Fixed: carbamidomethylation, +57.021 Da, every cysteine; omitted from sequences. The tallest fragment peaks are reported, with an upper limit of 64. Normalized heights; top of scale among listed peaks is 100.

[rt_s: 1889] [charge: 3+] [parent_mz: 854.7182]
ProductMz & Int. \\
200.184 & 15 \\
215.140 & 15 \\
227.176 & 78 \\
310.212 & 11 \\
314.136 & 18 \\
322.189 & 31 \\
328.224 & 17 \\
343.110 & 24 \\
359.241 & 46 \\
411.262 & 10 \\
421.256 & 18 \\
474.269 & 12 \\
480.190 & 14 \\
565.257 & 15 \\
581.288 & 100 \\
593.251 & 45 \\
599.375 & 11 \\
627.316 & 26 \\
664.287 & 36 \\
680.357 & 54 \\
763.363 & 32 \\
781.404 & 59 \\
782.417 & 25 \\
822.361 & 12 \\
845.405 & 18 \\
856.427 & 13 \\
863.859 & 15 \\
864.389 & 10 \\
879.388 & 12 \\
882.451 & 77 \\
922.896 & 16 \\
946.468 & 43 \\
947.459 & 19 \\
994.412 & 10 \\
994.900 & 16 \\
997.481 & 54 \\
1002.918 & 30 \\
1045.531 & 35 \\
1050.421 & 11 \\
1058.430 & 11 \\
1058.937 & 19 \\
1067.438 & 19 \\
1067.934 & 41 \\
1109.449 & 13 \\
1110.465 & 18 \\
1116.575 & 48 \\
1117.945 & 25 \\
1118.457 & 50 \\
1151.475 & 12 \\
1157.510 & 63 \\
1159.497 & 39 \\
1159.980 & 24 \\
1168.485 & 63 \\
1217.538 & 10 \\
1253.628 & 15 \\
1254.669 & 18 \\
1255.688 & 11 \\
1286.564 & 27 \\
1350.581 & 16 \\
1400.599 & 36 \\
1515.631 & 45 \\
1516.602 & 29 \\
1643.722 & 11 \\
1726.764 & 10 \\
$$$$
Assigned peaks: 581.288: y4, 227.176: b2, 882.451: y7, 1157.510: y9, 1168.485: y19++, 781.404: y6, 997.481: y8, 680.357: y5, 1515.631: y12, 1067.934: y17++ M+1, 1400.599: y11, 322.189: y2, 1002.918: y16++, 1286.564: y10, 1159.980: y19-NH3++, 1067.438: y17++, 1058.937: y17-H2O++ M+1, 421.256: y3, 328.224: b3, 922.896: y15++, 215.140: internal-LT, 1109.449: y18-NH3++, 879.388: y14++, 822.361: y13++, 1643.722: y13, 1058.430: y17-H2O++, 310.212: b3-H2O, 411.262: b4-H2O, 994.412: y16-NH3++
Proposed peptide: ILTTECSNKDNECDTTVCVFR
Match confidence: high, 99%
Explained intensity: 55%
Cleavages seen: 18 of 20
Protein: Uncharacterized protein LOC113509639 isoform X1 (LOC113509639, A0A6J1WFP6)
Location: 46-66
Protein's organism: Galleria mellonella
Observed mass: 2561.133 Da

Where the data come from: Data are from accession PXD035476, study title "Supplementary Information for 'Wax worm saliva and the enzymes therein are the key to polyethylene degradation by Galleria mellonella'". The sample under study is from Galleria mellonella. Saliva diluted in Tris-Cl/NaCl/DTT/glycerol buffer; tryptic peptides separated on Easy-nLC 1000 with PepMap C18 (15 cm), 60 min gradient; Q Exactive HF, data-dependent top-15 HCD, positive mode; Sequest/Proteome Discoverer search. Conditions of this sample: material: saliva; time: larva; medium: beeswax. Proteolysis: trypsin. The experiment used Q Exactive HF as its mass spectrometer.